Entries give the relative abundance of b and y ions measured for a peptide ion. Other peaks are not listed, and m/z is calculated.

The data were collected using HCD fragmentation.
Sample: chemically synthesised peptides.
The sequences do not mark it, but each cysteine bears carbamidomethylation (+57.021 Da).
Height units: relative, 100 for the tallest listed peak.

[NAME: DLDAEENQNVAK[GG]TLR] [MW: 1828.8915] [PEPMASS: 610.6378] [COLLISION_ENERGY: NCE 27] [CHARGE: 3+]
175.119   18.0 y1
229.118   68.0 b2
288.203   9.0 y2
344.145   42.0 b3
351.716   14.0 y5^2
389.251   51.0 y3
415.182   12.0 b4
579.323   21.0 y9^2
631.389   30.0 y4
643.844   23.0 y10^2
702.426   100.0 y5
708.365   24.0 y11^2
743.884   37.0 y12^2
801.398   91.0 y13^2
915.369   2.0 b8
915.537   33.0 y7
1043.596   14.0 y8
1157.639   13.0 y9
1286.681   5.0 y10
//

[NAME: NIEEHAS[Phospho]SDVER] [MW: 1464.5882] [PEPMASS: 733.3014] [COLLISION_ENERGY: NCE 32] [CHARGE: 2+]
175.119   54.0 y1
228.134   100.0 b2
304.162   22.0 y2
357.177   57.0 b3
403.230   83.0 y3
486.219   26.0 b4
490.695   69.0 y8^2
518.257   14.0 y4
555.217   18.0 y9^2
605.289   50.0 y5
619.738   46.0 y10^2
623.278   49.0 b5
694.315   31.0 b6
772.287   30.0 y6
843.324   17.0 y7
980.383   29.0 y8
1063.373   19.0 b9
1109.426   13.0 y9
1238.469   17.0 y10
1291.484   4.0 b11
//

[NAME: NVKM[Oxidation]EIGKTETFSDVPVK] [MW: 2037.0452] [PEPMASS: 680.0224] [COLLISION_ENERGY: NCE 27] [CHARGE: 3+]
147.113   46.0 y1
214.119   6.0 b2
246.181   5.0 y2
342.214   25.0 b3
343.234   57.0 y3
442.302   42.0 y4
489.249   4.0 b4
509.273   18.0 b9^2
573.795   16.0 b10^2
618.292   6.0 b5
624.319   13.0 b11^2
644.361   26.0 y6
654.346   27.0 y12^2
697.853   10.0 b12^2
710.888   16.0 y13^2
731.376   21.0 b6
775.409   13.0 y14^2
788.397   9.0 b7
791.430   34.0 y7
798.882   47.0 b14^2
848.417   24.0 b15^2
848.927   100.0 y15^2
892.477   36.0 y8
962.508   9.0 y17^2
1021.520   18.0 y9
1122.568   27.0 y10
//

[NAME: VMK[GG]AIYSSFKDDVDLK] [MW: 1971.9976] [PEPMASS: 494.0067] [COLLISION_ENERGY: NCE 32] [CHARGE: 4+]
147.113   63.0 y1
231.116   16.0 b2
237.131   7.0 b3^2
260.197   100.0 y2
329.191   3.0 b5^2
375.224   14.0 y3
416.724   4.0 y7^2
473.254   5.0 b3
474.292   14.0 y4
490.258   7.0 y8^2
533.774   24.0 y9^2
544.291   38.0 b4
577.290   75.0 y10^2
589.319   10.0 y5
657.375   21.0 b5
658.822   57.0 y11^2
704.346   40.0 y6
715.364   12.0 y12^2
750.883   16.0 y13^2
832.441   35.0 y7
979.509   19.0 y8
1066.542   15.0 y9
1153.573   12.0 y10
1316.637   4.0 y11
//

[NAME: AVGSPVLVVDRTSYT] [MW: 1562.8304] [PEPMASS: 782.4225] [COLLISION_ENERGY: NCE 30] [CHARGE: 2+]
120.066   3.0 y1
171.113   42.0 b2
228.134   21.0 b3
283.129   10.0 y2
315.166   27.0 b4
412.219   7.0 b5
511.287   7.0 b6
624.372   9.0 b7
625.343   33.0 y11^2
627.310   15.0 y5
641.362   1.0 b13^2
668.859   1.0 y12^2
723.440   5.0 b8
742.337   23.0 y6
841.405   64.0 y7
940.473   65.0 y8
1053.557   63.0 y9
1093.636   2.0 b11
1152.626   14.0 y10
1194.684   2.0 b12
1249.679   100.0 y11
1281.716   5.0 b13
1336.711   4.0 y12
1393.732   29.0 y13
//

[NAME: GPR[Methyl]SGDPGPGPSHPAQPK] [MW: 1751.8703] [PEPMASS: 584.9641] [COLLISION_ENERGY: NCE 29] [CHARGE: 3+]
155.081   1.0 b2
244.166   9.0 y2
341.169   1.0 b7^2
369.680   4.0 b8^2
418.206   1.0 b9^2
431.233   6.0 y8^2
446.717   4.0 b10^2
459.743   2.0 y9^2
508.270   18.0 y10^2
536.780   4.0 y11^2
540.314   9.0 y5
584.279   52.0 b6
585.307   100.0 y12^2
607.289   5.0 b13^2
677.373   2.0 y6
691.334   1.0 b15^2
738.353   12.0 b8
755.363   11.0 b16^2
764.405   1.0 y7
861.458   6.0 y8
892.427   4.0 b10
918.479   5.0 y9
1015.532   2.0 y10
//

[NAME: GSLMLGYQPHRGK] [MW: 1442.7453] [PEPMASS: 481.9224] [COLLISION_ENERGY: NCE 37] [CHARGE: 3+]
145.061   3.0 b2
147.113   3.0 y1
204.134   2.0 y2
258.145   8.0 b3
297.677   5.0 y5^2
360.235   9.0 y3
389.185   1.0 b4
443.238   2.0 y7^2
471.749   13.0 y8^2
497.294   8.0 y4
528.291   15.0 y9^2
593.811   7.0 y10^2
594.347   100.0 y5
722.406   13.0 y6
885.469   6.0 y7
942.490   25.0 y8
1055.574   6.0 y9
//

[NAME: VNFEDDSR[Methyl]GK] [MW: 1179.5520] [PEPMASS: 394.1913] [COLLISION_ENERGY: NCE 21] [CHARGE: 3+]
214.119   14.0 b2
231.145   8.0 y4^2
288.659   4.0 y5^2
346.172   8.0 y6^2
410.693   10.0 y7^2
461.283   2.0 y4
484.228   95.0 y8^2
489.220   2.0 b8^2
541.249   100.0 y9^2
576.310   3.0 y5
691.337   11.0 y6
820.380   8.0 y7
//

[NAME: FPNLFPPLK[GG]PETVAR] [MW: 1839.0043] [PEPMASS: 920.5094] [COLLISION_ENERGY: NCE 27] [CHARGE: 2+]
245.128   2.0 b2
359.171   4.0 b3
472.255   21.0 b4
562.825   1.0 y9^2
611.351   43.0 y10^2
619.324   25.0 b5
672.367   7.0 y6
684.885   3.0 y11^2
716.377   3.0 b6
846.975   3.0 y14^2
914.505   2.0 y7
926.513   2.0 b8
1124.642   8.0 y9
1221.695   100.0 y10
1368.763   13.0 y11
//

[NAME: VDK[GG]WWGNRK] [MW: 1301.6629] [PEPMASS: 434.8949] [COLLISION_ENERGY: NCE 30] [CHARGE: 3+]
147.113   15.0 y1
215.103   13.0 b2
237.643   6.0 y4^2
303.214   4.0 y2
322.164   6.0 b4^2
330.682   6.0 y5^2
415.203   4.0 b5^2
417.257   9.0 y3
423.722   11.0 y6^2
457.241   13.0 b3
474.278   100.0 y4
544.791   26.0 y7^2
602.305   55.0 y8^2
643.320   12.0 b4
660.358   81.0 y5
829.399   6.0 b5
846.437   54.0 y6
//

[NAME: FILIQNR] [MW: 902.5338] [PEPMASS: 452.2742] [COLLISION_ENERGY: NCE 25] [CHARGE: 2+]
261.160   28.0 b2
289.162   2.0 y2
322.198   5.0 y5^2
374.244   7.0 b3
378.740   1.0 y6^2
417.220   16.0 y3
530.305   26.0 y4
643.389   100.0 y5
756.473   4.0 y6
//

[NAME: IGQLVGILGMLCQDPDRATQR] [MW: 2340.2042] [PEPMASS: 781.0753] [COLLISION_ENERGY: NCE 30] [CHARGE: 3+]
171.113   3.0 b2
175.119   4.0 y1
299.171   40.0 b3
412.255   9.0 b4
422.225   12.0 y7^2
475.262   2.0 y4
511.324   4.0 b5
568.345   2.0 b6
623.783   2.0 y10^2
631.363   8.0 y5
680.325   3.0 y11^2
681.429   2.0 b7
745.846   4.0 y12^2
774.356   34.0 y13^2
830.898   32.0 y14^2
843.443   20.0 y7
887.440   13.0 y15^2
915.951   100.0 y16^2
965.485   50.0 y17^2
1022.027   21.0 y18^2
1114.567   8.0 y20^2
//

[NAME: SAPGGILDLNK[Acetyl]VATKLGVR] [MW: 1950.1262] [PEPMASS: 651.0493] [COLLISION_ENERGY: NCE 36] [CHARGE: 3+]
159.076   5.0 b2
175.119   16.0 y1
331.209   19.0 y3
444.293   18.0 y4
507.327   4.0 y9^2
564.348   25.0 y10^2
572.388   16.0 y5
620.890   22.0 y11^2
673.436   32.0 y6
678.404   39.0 y12^2
734.946   52.0 y13^2
744.473   100.0 y7
791.488   5.0 y14^2
819.999   23.0 y15^2
843.541   56.0 y8
848.509   38.0 y16^2
897.036   12.0 y17^2
1013.647   25.0 y9
1127.690   33.0 y10
1240.774   15.0 y11
1355.801   23.0 y12
1468.885   4.0 y13
//

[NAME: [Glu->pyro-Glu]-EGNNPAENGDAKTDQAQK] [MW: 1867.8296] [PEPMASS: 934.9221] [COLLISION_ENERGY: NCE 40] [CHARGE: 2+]
147.113   11.0 y1
169.061   8.0 b2
275.171   9.0 y2
283.104   21.0 b3
346.208   13.0 y3
397.147   100.0 b4
474.267   15.0 y4
494.199   34.0 b5
531.265   2.0 y10^2
565.237   7.0 b6
589.294   13.0 y5
688.326   2.0 y13^2
690.342   24.0 y6
694.279   2.0 b7
698.292   2.0 b14^2
736.852   9.0 y14^2
818.437   11.0 y7
889.474   17.0 y8
1004.501   3.0 y9
1061.522   13.0 y10
1175.565   10.0 y11
1304.608   6.0 y12
1375.645   3.0 y13
1472.698   4.0 y14
//